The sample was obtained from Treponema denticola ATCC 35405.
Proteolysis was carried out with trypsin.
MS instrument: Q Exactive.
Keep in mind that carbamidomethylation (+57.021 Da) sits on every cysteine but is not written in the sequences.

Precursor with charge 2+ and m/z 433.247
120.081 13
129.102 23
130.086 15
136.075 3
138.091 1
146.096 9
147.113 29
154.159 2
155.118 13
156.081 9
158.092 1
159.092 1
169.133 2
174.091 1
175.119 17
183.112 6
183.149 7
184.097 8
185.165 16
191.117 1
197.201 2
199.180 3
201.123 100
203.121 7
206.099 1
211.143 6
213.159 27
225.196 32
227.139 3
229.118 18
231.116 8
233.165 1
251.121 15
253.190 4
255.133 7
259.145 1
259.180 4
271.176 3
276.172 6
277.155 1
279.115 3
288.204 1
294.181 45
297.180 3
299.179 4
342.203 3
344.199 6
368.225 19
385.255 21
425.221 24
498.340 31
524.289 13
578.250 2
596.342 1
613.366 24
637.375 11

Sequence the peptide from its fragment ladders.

Converting the precursor at m/z 433.247 (2+) to neutral mass gives 864.479 Da.

The y ions, taken from the C-terminus, build up from water plus a proton (19.018):
y1 147.113: +128.095 = K
y2 294.181: +147.068 = F
y3 425.221: +131.040 = M
y4 524.289: +99.068 = V
y5 637.375: +113.086 = L/I
From the end of the y ladder to the whole peptide (MH+): 228.11 = a gap consistent with D + L/I, or E + V, or M + P

Starting from a proton (1.007), the b series reads from the N-terminus:
b2 229.118: +228.111 = a gap consistent with D + L/I, or E + V, or M + P
b3 342.203: +113.085 = L/I

From these steps alone: (228.111 Da)LVMFK. L is written for L/I.

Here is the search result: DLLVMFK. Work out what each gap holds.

The gap of 228.111 is DL, calculated 228.111.
Whole peptide: calculated 864.478 Da, measured 864.479.

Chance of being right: 99%
Annotated peaks: a2 201.123; y2 294.181; y1 147.113; internal-LV 213.159; y3 425.221; y1-H2O 129.102; b2 229.118; internal-LV-CO 185.165; internal-MF-CO 251.121; y1-NH3 130.086; immonium F 120.081; y4 524.289; y5 637.375; internal-VM 231.116; internal-VM-CO 203.121; internal-LVM 344.199; y2-H2O 276.172; internal-MF 279.115; b3 342.203; y2-NH3 277.155